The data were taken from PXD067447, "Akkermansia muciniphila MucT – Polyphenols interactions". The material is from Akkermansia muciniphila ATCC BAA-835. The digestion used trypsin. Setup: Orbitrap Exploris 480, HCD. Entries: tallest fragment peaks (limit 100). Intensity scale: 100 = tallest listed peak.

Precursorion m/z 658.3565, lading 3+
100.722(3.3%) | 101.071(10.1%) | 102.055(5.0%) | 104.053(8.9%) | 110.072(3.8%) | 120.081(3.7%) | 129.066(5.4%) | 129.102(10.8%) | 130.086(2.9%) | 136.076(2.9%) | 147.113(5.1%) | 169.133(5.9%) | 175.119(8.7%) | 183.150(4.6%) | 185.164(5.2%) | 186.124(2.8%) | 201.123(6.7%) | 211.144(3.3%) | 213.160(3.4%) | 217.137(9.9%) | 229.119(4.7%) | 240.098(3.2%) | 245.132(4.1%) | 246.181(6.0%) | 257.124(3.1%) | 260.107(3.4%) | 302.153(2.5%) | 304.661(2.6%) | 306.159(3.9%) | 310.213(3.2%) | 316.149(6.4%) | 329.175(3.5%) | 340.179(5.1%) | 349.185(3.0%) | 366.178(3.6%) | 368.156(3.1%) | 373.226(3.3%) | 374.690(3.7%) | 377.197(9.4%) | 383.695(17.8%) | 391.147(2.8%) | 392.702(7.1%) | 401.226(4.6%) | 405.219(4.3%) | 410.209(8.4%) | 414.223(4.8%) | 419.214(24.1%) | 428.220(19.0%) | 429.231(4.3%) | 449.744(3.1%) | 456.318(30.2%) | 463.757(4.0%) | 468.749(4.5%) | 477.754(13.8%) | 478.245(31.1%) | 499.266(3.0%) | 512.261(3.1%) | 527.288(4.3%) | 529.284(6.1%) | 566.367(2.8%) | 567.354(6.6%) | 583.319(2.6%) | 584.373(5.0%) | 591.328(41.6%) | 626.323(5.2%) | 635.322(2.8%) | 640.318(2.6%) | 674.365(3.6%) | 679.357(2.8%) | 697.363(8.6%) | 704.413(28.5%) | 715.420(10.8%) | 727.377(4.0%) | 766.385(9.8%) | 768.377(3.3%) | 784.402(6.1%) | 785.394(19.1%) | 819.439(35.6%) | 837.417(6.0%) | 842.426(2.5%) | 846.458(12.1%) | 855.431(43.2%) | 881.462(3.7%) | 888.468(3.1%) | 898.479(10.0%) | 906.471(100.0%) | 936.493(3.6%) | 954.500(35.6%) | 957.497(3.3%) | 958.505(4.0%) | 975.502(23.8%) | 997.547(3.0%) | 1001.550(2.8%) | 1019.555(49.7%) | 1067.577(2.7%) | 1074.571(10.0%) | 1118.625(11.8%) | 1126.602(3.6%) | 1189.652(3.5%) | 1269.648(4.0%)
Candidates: {"GAGKNPTASAVISDIITAMR": "very high, 99%"}
Molecular formula: C83H145N25O28S | Theoretical neutral mass: 1972.0412 Da | Mass error: +3.3 ppm | Matched intensity: 66% | Bond coverage: 15 of 19 | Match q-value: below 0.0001 | Protein: Homoserine dehydrogenase (Amuc_1964, B2UNR1) | Position in protein: 305-324 | Observed mass: 1972.048 Da | Residues whose order the peaks leave open: G1-A2, G3-N5, P6-T7
Ions assigned: {"101.071": "a2", "104.053": "imm(M)", "129.066": "b2", "175.119": "y1", "185.164": "internal-VI-CO", "186.124": "internal-GK", "201.123": "internal-IS", "213.160": "internal-VI", "229.119": "internal-DI", "304.661": "b7-H2O^2", "306.159": "y2", "316.149": "internal-ISD", "340.179": "b8-H2O^2", "349.185": "b8^2", "377.197": "y3", "383.695": "b9-H2O^2", "392.702": "b9^2", "419.214": "b10-H2O^2", "428.220": "b5", "429.231": "internal-ISDI", "468.749": "b11-H2O^2", "477.754": "b11^2", "478.245": "y4", "591.328": "y5", "626.323": "b7", "635.322": "b14^2", "674.365": "y13^2", "679.357": "b8-H2O", "697.363": "b8", "704.413": "y6", "766.385": "b9-H2O", "784.402": "b9", "819.439": "y7", "837.417": "b10-H2O", "855.431": "b10", "888.468": "y8-H2O", "906.471": "y8", "936.493": "b11-H2O", "954.500": "b11", "1001.550": "y9-H2O", "1019.555": "y9", "1067.577": "b12", "1118.625": "y10", "1189.652": "y11", "1269.648": "b14"}